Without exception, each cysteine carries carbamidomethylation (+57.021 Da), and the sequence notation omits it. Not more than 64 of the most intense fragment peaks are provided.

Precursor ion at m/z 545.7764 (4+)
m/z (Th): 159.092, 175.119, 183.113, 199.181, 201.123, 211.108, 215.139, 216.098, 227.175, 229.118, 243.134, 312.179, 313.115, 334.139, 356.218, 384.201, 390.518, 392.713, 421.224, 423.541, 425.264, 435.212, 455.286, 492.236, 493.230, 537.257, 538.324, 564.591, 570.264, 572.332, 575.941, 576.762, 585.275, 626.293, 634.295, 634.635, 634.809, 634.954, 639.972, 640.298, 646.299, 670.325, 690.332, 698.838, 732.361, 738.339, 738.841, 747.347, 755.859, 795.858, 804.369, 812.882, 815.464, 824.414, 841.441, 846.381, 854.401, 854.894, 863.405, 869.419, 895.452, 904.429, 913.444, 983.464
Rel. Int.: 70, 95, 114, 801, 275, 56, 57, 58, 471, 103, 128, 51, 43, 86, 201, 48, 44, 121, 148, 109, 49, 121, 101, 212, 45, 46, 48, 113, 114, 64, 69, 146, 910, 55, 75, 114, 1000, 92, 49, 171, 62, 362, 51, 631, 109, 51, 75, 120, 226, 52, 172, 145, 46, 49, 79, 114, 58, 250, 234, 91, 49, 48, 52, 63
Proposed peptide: LLEVTNNGAVWNHCFIHR
How sure: secure, 99%
Theoretical neutral mass: 2179.0745 Da
Precursor error: +0.9 ppm
Cleavages seen: 16 of 17
Observed mass: 2179.076 Da
Residues whose order the peaks leave open: none
Explained peaks: y(1) = 175.119, y(2) = 312.179, y(3) = 425.264, y(4) = 572.332, y(5) = 732.361, y(6) = 869.419, y(6)(2+) = 435.212, y(7) = 983.464, y(7)(2+) = 492.236, y(8)(2+) = 585.275, y(8)(3+) = 390.518, y(9)(2+) = 634.809, y(9)(3+) = 423.541, y(10)(2+) = 670.325, y(11)(2+) = 698.838, y(12)(2+) = 755.859, y(13)(2+) = 812.882, y(14)(2+) = 863.405, y(14)(3+) = 575.941, b(2) = 227.175, b(3) = 356.218, b(4) = 455.286, b(8) = 841.441, y(8)-NH3(2+) = 576.762, y(9)-NH3(2+) = 626.293, y(12)-NH3(2+) = 747.347, y(13)-NH3(2+) = 804.369, y(14)-H2O(2+) = 854.401, y(14)-NH3(2+) = 854.894, y(15)-NH3(2+) = 904.429, b(5)-H2O = 538.324, b(8)-NH3 = 824.414, b(9)-NH3 = 895.452, a(2) = 199.181, int(VT-H2O) = 183.113, int(VT) = 201.123, int(EV-H2O) = 211.108, int(LE-CO) = 215.139, int(TN) = 216.098, int(EV) = 229.118, int(LE) = 243.134, int(VWNH) = 537.257, immonium W = 159.092

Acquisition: Experimental condition: run type: standard. MS/MS fragmentation: HCD. Sample: chemically synthesised peptides.